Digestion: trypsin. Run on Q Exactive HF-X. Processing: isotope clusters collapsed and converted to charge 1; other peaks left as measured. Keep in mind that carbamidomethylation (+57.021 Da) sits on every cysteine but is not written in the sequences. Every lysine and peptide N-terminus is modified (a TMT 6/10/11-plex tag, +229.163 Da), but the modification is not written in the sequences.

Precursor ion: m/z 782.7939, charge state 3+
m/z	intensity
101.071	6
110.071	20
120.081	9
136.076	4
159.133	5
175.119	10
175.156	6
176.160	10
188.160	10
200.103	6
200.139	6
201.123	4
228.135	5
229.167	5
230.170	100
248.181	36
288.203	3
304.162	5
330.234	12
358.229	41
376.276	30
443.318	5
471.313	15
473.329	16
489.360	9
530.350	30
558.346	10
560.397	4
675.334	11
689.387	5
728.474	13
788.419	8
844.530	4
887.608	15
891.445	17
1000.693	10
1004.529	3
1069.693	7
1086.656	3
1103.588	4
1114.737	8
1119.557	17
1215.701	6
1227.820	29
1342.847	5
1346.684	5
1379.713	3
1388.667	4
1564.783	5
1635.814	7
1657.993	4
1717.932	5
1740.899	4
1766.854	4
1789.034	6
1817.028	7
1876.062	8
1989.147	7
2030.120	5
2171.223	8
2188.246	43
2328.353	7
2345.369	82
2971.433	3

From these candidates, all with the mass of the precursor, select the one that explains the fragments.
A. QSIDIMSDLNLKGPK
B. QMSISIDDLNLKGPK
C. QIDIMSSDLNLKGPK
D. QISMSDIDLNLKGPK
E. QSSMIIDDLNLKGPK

The answer is D, QISMSDIDLNLKGPK.

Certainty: confident, 99%
Peak assignments: y1+ +K = 376.276, y2+ +P = 473.329, y3+ +G = 530.350, y4+ +K = 887.608, y5+ +L = 1000.693, y6+ +N = 1114.737, y7+ +L = 1227.820, y8+ +D = 1342.847, y9++ +I = 728.474, y11+ +SD = 1657.993, y12+ +M = 1789.034, y13+ +S = 1876.062, y14+ +I = 1989.147, b1+ +Q = 358.229, b2+ +I = 471.313, b3+ +S = 558.346, b4+ +M = 689.387, b6+ +SD = 891.445, b7+ +I = 1004.529, b8+ +D = 1119.557, b10+ +LN = 1346.684, b12+ +LK = 1817.028, a1+ = 330.234, a2+ = 443.318, immonium Q = 101.071, tag ion = 230.170